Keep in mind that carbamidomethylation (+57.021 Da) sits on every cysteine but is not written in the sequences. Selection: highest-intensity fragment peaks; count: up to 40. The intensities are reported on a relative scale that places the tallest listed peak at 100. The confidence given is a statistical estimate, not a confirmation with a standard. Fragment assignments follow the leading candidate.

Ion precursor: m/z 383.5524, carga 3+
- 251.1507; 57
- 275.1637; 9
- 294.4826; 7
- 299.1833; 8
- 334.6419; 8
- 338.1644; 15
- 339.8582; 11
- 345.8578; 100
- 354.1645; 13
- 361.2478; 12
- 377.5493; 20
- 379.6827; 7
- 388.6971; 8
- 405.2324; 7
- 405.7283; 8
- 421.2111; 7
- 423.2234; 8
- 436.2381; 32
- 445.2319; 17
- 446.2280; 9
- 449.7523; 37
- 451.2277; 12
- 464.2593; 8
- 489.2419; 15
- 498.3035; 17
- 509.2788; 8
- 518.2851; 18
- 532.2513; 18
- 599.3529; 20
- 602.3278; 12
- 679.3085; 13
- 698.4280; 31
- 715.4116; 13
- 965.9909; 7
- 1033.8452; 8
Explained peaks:
- 361.2478: y3+
- 498.3035: y4+
- 599.3529: y5+
- 698.4280: y6+
- 449.7523: y8++
- 518.2851: y9++
- 345.8578: y9+++
- 251.1507: b2+
- 451.2277: b4+
- 445.2319: b8++
- 405.2324: y7-H2O++
- 405.7283: y7-NH3++
- 509.2788: y9-H2O++
- 377.5493: precursor-H2O+++
Likeliest peptide: LHAEVTHTLK - 99%
Elemental formula: C51H85N15O15; Theoretical neutral mass: 1147.6350 Da; Precursor mass error: +0.4 ppm; Matched intensity: 60%; Cleavages seen: 7 of 9; Protein: Aminopeptidase N (MXAN_5137, Q1D232); Neutral mass: 1147.635 Da; Stretches of unproven order: A3-E4, L9-K10
Apparently also in the isolation window: RAAHLLDQAR [z=3] - b3+ 299.1833, y4+ 489.2419, y5+ 602.3278, y6+ 715.4116

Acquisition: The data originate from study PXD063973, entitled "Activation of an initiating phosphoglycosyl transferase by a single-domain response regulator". Sample origin: Myxococcus xanthus DK 1622. Sample conditions: strain: DK1622 background; material: cells. For digestion, trypsin was used. Mass spectrometer: Orbitrap Exploris 480. Fragmentation method: HCD.